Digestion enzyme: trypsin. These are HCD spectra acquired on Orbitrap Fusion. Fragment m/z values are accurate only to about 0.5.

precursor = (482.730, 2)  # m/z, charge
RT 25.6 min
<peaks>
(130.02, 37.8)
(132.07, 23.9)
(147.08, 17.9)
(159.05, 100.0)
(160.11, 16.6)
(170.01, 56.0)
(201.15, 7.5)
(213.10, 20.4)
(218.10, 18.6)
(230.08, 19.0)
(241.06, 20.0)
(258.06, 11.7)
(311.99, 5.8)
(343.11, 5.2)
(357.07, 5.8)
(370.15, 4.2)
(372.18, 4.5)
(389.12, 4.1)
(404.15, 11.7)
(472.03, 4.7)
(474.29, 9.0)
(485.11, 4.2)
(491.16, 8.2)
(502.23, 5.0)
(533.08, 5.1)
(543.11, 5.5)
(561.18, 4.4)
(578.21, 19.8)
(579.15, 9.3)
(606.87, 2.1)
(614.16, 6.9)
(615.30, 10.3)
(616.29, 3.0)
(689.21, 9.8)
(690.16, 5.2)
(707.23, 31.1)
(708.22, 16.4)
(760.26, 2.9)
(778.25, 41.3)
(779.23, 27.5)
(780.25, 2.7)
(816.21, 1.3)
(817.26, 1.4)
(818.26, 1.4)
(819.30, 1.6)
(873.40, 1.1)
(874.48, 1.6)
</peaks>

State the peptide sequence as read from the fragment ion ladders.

The precursor is at m/z 482.730, its charge is 2+, and its neutral mass is 963.445 Da.

Reading from the C-terminal end, the y series starts at water plus a proton (19.018):
y1 147.08: +128.06 = K/Q
y2 218.10: +71.02 = A
y3 404.15: +186.05 = W
y4 491.16: +87.01 = S
y5 578.21: +87.05 = S
y6 707.23: +129.02 = E
y7 778.25: +71.02 = A
From the last y ion to the whole peptide (MH+): 186.20 = W

From the N-terminus, the b series, with one proton (1.007) as its origin:
b2 258.06: +257.05 = tentatively A + W, or E + K/Q, or R + T, order unknown
b ion 818.26: +560.20 = unidentified residues
MH+ minus water minus the last b ion: 128.18 = K/Q

For the matched peptide, WAESSWAK, the calculated mass is 963.445 Da. Caveat: nothing in these steps tells K from Q.

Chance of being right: 0.99
Marked peaks: 778.25 [y7] | 130.02 [y1-NH3] | 707.23 [y6] | 241.06 [b2-NH3] | 578.21 [y5] | 230.08 [a2] | 218.10 [y2] | 147.08 [y1] | 708.22 [y6+i] | 258.06 [b2] | 404.15 [y3] | 689.21 [y6-H2O] | 579.15 [y5+i] | 491.16 [y4] | 201.15 [y2-NH3] | 543.11 [b5-H2O] | 533.08 [a5] | 760.26 [y7-H2O] | 818.26 [b7]